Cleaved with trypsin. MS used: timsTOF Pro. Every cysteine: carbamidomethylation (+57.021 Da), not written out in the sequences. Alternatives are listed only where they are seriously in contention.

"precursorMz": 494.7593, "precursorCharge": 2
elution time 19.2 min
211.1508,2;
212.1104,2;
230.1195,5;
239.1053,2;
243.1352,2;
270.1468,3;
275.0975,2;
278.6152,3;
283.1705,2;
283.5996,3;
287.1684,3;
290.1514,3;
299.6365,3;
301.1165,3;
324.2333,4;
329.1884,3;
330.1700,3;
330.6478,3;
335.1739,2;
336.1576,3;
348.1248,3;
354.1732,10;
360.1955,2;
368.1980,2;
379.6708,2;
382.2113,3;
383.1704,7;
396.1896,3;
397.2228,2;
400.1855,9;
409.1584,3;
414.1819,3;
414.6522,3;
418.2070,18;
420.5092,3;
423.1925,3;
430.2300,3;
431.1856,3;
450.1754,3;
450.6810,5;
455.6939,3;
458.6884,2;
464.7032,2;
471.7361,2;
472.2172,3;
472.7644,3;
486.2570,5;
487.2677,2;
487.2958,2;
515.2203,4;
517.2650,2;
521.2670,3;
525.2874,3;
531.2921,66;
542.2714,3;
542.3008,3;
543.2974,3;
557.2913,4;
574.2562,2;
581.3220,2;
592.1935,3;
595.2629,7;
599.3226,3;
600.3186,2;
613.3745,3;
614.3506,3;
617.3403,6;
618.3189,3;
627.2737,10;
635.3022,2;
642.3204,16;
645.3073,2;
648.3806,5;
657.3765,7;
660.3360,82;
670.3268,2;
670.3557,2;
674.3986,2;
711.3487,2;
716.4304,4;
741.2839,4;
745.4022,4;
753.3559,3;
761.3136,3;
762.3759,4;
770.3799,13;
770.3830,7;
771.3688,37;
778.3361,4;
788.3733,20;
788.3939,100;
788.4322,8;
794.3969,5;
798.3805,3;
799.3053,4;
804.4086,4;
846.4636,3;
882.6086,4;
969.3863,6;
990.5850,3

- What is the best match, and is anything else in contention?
  SLQEIQDR (prob. 0.95)

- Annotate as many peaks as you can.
  243.1352,int. EI
290.1514,y2
418.2070,y3
531.2921,y4
642.3204,y5-H2O
660.3360,y5
770.3799,y6-H2O
771.3688,y6-NH3
788.3939,y6

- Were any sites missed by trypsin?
  The peptide contains none.

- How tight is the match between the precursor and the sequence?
  Calculated m/z 494.7565 implies an error of +5.6 ppm.

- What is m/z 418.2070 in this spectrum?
  m/z 418.2070 is due to y3, that is, the last 3 residues (QDR), charge 1+.

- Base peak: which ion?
  m/z 788.3939 is assigned as y6, that is, the last 6 residues (QEIQDR), charge 1+.